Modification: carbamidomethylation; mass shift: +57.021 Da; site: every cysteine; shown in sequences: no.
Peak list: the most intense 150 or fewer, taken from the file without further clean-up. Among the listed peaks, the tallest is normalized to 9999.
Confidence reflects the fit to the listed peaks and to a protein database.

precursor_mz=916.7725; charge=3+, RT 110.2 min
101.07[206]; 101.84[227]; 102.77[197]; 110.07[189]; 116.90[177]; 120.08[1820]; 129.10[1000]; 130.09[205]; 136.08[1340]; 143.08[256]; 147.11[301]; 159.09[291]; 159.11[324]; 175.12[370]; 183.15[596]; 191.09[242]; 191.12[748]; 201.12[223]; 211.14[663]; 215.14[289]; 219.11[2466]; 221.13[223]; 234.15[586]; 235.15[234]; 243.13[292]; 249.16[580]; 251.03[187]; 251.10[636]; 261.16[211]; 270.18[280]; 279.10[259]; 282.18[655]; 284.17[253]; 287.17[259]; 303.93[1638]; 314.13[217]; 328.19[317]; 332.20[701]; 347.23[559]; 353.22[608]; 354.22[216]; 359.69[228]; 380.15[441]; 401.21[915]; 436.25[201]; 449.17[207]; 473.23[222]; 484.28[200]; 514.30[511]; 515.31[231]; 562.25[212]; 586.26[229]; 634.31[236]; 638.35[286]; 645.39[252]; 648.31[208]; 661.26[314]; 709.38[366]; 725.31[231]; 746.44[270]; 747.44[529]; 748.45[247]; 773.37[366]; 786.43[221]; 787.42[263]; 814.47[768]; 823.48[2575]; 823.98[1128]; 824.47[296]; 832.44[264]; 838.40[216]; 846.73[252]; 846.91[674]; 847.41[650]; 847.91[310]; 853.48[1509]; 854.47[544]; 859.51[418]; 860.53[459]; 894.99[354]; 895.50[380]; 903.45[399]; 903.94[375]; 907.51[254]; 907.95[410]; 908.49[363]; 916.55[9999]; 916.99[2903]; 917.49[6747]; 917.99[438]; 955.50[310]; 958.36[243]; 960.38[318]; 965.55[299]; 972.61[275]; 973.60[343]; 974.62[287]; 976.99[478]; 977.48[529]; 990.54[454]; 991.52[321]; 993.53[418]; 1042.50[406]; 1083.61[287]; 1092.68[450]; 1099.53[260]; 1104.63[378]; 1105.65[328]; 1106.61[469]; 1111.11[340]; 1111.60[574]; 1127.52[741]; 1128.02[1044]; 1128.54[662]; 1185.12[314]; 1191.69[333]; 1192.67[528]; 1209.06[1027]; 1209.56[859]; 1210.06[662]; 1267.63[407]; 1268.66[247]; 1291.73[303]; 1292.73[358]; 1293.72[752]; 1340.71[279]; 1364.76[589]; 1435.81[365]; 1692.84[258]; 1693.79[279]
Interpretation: FAIYGDEFIFYDYNHPLELPER
Chance of being right: 0.99
Runners-up: none close
Molecular formula: C132H178N28O37
Error: +1.8 ppm
Explained intensity: 25%
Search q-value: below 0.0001
Protein match: EEF1A lysine methyltransferase 1 (Eef1akmt1, Q9CY45)
Residues: 108-129
Neutral mass: 2747.296 Da
Peak annotations: 110.07 [immonium H], 120.08 [immonium F], 136.08 [immonium Y], 175.12 [y1+], 191.12 [a2+], 219.11 [b2+], 332.20 [b3+], 401.21 [y3+], 449.17 [GDEF internal], 514.30 [y4+], 773.37 [y12++], 838.40 [y13-NH3++], 846.91 [y13++], 847.41 [y13++ M+1], 847.91 [y13++ M+2], 853.48 [y7+], 903.45 [y14++], 903.94 [y14++ M+1], 976.99 [y15++], 977.48 [y15++ M+1], 990.54 [y8+], 1127.52 [y18++], 1128.02 [y18++ M+1], 1209.06 [y19++], 1209.56 [y19++ M+1], 1210.06 [y19++ M+2]
Probably co-isolated: SVPLAATSMLITQGLISK/2 at m/z 915.52, with 147.11 [y1+], 234.15 [y2+], 347.23 [y3+], 746.44 [y7+], 972.61 [y9+], 1291.73 [y12+]

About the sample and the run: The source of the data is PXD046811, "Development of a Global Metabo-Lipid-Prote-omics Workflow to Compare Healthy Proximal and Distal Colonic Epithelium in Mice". Species: Mus musculus. The digest was prepared with trypsin. Fragmentation by HCD; spectra measured on Q Exactive HF-X.